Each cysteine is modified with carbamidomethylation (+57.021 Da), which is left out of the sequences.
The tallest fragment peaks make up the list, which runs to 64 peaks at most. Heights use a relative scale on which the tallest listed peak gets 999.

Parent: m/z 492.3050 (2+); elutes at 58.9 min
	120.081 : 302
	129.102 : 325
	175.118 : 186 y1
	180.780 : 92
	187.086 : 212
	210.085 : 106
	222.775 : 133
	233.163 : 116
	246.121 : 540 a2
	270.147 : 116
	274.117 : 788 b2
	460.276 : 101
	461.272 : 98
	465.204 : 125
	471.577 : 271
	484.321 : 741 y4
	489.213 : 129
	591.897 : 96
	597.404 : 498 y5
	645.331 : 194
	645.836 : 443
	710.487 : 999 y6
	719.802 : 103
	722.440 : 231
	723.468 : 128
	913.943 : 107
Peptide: SWLLPVLR
Probability: 99%
Modifications: none; Share of listed intensity explained: 52%; Backbone bonds with an ion: 4 of 7; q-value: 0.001; Protein match: Ribosomal RNA-processing protein 12-like conserved domain-containing protein (CELE_Y46E12BL.2, Q965N8); Protein positions: 556-563; Measured neutral mass: 982.595 Da

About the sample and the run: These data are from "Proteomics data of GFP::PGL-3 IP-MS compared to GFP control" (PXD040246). Taxon: Caenorhabditis elegans. Recorded for this sample: material: embryos; treatment: heat stress (26 °C); extract: GFP-Trap immunoprecipitation. The digest was prepared with trypsin. Spectra were acquired by HCD fragmentation; the instrument was Orbitrap Exploris 480.